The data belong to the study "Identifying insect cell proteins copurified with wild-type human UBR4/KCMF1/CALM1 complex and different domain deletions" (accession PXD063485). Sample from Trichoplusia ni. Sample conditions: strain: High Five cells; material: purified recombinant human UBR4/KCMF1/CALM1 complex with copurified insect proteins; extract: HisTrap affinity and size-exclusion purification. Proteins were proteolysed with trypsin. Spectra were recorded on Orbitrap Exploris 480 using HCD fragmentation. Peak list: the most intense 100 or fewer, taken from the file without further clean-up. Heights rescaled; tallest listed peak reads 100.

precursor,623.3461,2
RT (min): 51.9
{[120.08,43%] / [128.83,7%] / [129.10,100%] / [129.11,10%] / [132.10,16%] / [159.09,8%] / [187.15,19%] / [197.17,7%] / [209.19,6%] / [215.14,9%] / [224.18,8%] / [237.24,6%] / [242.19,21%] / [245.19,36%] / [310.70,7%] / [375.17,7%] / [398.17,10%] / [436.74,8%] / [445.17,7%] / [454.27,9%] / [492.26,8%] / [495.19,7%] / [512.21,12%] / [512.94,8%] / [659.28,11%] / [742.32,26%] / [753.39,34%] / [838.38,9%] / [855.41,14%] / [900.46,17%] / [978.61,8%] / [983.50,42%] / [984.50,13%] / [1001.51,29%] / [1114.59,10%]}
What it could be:
  KLPDGQNFTLL, confident
Modifications: none | Elemental formula: C57H92N14O17 | Theoretical neutral mass: 1244.6765 Da | Precursor mass error: +0.9 ppm | Share of listed intensity explained: 58% | Backbone bonds with an ion: 6 of 10 | Source protein: Kinesin-like protein KIF20B isoform X1 (LOC113499871, A0A7E5W7P1) | Residues: 131-141 | Species: Trichoplusia ni | Cleavage: one end was not made by the enzyme
Annotated peaks: 132.10 -> y1, 245.19 -> y2, 242.19 -> b2, 454.27 -> b4, 753.39 -> b7, 900.46 -> b8, 1001.51 -> b9, 1114.59 -> b10, 224.18 -> b2-H2O, 983.50 -> b9-H2O, 492.26 -> b9-H2O 2+, 187.15 -> internal TL-CO, 215.14 -> internal TL, 398.17 -> internal PDGQ, 512.21 -> internal PDGQN, 659.28 -> internal PDGQNF, 120.08 -> immonium F, 984.50 -> b9-H2O isotope